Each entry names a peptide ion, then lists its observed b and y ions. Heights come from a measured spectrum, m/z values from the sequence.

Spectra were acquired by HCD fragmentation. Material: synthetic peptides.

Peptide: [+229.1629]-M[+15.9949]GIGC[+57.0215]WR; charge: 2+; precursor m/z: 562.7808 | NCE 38
175.119 100 y1+
361.198 20 y2+
377.206 10 b1+
434.227 7 b2+
521.229 4 y3+
547.311 13 b3+
578.250 23 y4+
604.333 12 b4+
691.334 9 y5+
748.356 68 y6+
764.363 16 b5+
950.443 2 b6+

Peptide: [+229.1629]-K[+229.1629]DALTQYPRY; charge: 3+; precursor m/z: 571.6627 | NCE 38
182.081 4 y1+
294.218 7 b1++
351.731 100 b2++
387.250 25 b3++
435.235 14 y3+
443.792 21 b4++
494.316 21 b5++
558.345 55 b6++
598.298 8 y4+
639.877 18 b7++
688.403 5 b8++
702.455 3 b2+
726.357 7 y5+
773.492 3 b3+
827.405 11 y6+
886.576 2 b4+
940.489 6 y7+
987.624 2 b5+
1011.526 20 y8+
1115.682 2 b6+
1126.553 5 y9+

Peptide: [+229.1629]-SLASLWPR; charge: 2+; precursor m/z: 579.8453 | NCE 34
175.119 27 y1+
272.172 32 y2+
317.202 26 b1+
430.286 18 b2+
458.251 9 y3+
501.323 18 b3+
588.355 48 b4+
658.367 10 y5+
701.440 100 b5+
729.404 20 y6+
842.488 22 y7+
887.519 50 b6+
984.572 6 b7+

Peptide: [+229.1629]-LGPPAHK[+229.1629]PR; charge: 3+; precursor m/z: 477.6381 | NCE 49
175.119 42 y1+
272.172 30 y2+
315.218 3 y3++
343.254 30 b1+
400.276 100 b2+
467.793 13 y6++
497.328 16 b3+
516.319 6 y7++
544.830 5 y8++
629.430 3 y3+
665.418 19 b5+
766.489 5 y4+
802.477 4 b6+
837.526 6 y5+
934.578 18 y6+
1088.653 2 y8+

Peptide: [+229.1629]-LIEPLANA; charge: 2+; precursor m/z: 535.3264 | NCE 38
204.098 11 y2+
275.135 2 y3+
343.254 13 b1+
456.338 21 b2+
585.381 100 b3+
682.434 16 b4+
795.518 27 b5+
866.555 10 b6+

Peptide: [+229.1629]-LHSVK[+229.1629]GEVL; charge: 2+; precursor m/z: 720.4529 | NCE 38
231.170 5 y2+
343.254 68 b1+
480.313 31 b2+
512.339 26 b5++
540.850 11 b6++
549.329 20 y8++
567.345 19 b3+
605.371 100 b7++
654.906 37 b8++
666.414 20 b4+
774.492 25 y5+
873.561 12 y6+
960.593 42 y7+
1097.652 45 y8+

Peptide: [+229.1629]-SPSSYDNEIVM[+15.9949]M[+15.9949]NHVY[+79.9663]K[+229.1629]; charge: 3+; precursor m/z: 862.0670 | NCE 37
317.202 72 b1+
376.276 47 y1+
428.220 56 y4++
485.241 23 y5++
501.287 14 b3+
558.759 8 y6++
588.319 32 b4+
619.305 100 y2+
632.277 5 y7++
718.374 69 y3+
751.382 24 b5+
855.433 27 y4+
866.409 66 b6+
969.476 15 y5+
980.452 26 b7+
1109.495 98 b8+
1134.499 4 y16++
1222.579 43 b9+
1321.647 21 b10+

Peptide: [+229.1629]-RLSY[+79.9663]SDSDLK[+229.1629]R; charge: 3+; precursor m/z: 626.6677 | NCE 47
175.119 100 y1+
193.639 7 b1++
250.181 1 b2++
266.692 5 y2++
293.697 9 b3++
323.234 69 y3++
380.748 5 y4++
386.271 34 b1+
415.212 2 b4++
424.264 47 y5++
458.728 2 b5++
481.777 1 y6++
499.355 7 b2+
516.242 8 b6++
532.377 1 y2+
586.387 2 b3+
617.271 7 b8++
645.461 5 y3+
746.866 2 y10++
847.520 3 y5+
852.442 1 b10++
916.449 1 b5+
1031.476 5 b6+
1233.535 6 b8+

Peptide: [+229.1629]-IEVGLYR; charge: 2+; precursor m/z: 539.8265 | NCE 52
175.119 100 y1+
338.182 13 y2+
343.254 45 b1+
451.266 4 y3+
472.297 98 b2+
508.288 7 y4+
571.365 26 b3+
607.356 13 y5+
628.387 52 b4+
736.399 4 y6+
741.471 2 b5+

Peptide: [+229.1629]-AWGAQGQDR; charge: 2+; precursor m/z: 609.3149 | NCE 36
175.119 100 y1+
301.207 59 b1+
475.226 11 y4+
487.287 24 b2+
544.308 38 b3+
603.284 6 y5+
615.345 55 b4+
674.322 8 y6+
731.343 55 y7+
743.404 38 b5+
800.425 25 b6+
917.422 77 y8+
928.484 13 b7+
1043.511 67 b8+

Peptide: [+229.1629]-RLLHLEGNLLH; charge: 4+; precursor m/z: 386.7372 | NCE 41
156.077 100 y1+
193.639 19 b1++
250.181 11 b2++
250.504 2 b4+++
269.161 18 y2+
306.723 11 b3++
375.253 59 b4++
431.795 11 b5++
496.316 10 b6++
499.355 7 b2+
524.827 9 b7++
581.848 6 b8++
612.439 28 b3+
749.498 15 b4+

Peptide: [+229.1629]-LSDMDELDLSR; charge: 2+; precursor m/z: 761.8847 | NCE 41
175.119 68 y1+
262.151 16 y2+
343.254 31 b1+
375.235 100 y3+
430.286 11 b2+
490.262 8 y4+
545.313 58 b3+
603.346 15 y5+
676.354 12 b4+
732.389 35 y6+
791.381 57 b5+
847.416 4 y7+
920.423 30 b6+
978.456 19 y8+
1033.507 4 b7+
1093.483 2 y9+
1148.534 17 b8+
1180.515 7 y10+